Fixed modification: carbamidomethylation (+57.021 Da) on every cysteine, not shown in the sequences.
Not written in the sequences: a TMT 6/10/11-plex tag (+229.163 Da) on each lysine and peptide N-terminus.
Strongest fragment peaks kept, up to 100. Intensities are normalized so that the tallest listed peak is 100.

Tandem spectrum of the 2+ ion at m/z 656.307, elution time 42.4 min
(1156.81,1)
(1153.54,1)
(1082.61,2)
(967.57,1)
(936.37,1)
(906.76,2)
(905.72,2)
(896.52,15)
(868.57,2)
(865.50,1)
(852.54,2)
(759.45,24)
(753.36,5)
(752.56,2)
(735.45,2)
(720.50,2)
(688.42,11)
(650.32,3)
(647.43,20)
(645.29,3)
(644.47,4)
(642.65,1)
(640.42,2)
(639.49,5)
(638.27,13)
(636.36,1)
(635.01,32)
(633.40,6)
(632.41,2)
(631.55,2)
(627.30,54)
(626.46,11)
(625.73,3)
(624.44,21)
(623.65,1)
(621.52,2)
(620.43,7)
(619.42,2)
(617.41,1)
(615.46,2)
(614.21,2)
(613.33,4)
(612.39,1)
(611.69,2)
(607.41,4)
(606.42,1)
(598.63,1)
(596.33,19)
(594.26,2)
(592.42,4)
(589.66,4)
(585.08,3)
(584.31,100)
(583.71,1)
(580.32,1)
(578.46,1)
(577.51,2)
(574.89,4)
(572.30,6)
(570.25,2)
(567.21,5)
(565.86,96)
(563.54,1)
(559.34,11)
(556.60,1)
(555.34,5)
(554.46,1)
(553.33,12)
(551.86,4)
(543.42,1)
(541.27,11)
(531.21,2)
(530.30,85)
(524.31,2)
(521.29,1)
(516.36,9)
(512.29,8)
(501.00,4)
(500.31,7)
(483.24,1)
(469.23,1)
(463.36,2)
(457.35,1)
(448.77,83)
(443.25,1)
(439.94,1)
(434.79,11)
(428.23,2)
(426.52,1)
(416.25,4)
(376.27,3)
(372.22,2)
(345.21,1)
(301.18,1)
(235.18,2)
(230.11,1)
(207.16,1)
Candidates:
#1 DVDEAHYAY | near certain
PTMs: only the fixed ones; Formula: C56[13C]4H83N12[15N]O20; Calculated monoisotopic mass: 1310.5982 Da; Share of listed intensity explained: 49%; Bond coverage: 7 of 8; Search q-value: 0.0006; From protein: Transcription elongation factor SPT6 (SUPT6H, Q7KZ85); Protein positions: 627-635; Protein's organism: Homo sapiens; Observed mass: 1310.599 Da; Order not shown by the fragments: D1-V2
Annotated peaks: y7(2+) at 434.79 | b6(2+) at 448.77 | b7(2+) at 530.30 | b3-H2O at 541.27 | y4 at 553.33 | y4 iso1 at 554.46 | b3 at 559.34 | b8(2+) at 565.86 | y5 at 624.44 | precursor-H2O(2+) at 647.43 | b4 at 688.42 | y6 at 753.36 | b5 at 759.45 | b6 at 896.52

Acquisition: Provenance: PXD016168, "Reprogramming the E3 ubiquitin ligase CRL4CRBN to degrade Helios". The sample derives from Homo sapiens. Conditions of this sample: run type: fraction series; strain: Jurkat; material: cells; health: T-cell acute lymphoblastic leukemia cell line; time: 4 hours; tmt channels: vehicle (DMSO) x3, ALV1 1 µM, ALV2 1 µM; fraction: 19. The sample was digested using trypsin. Mass spectrometer: Orbitrap Fusion Lumos. Fragmentation method: CID. Fragment tolerance: 0.5 m/z.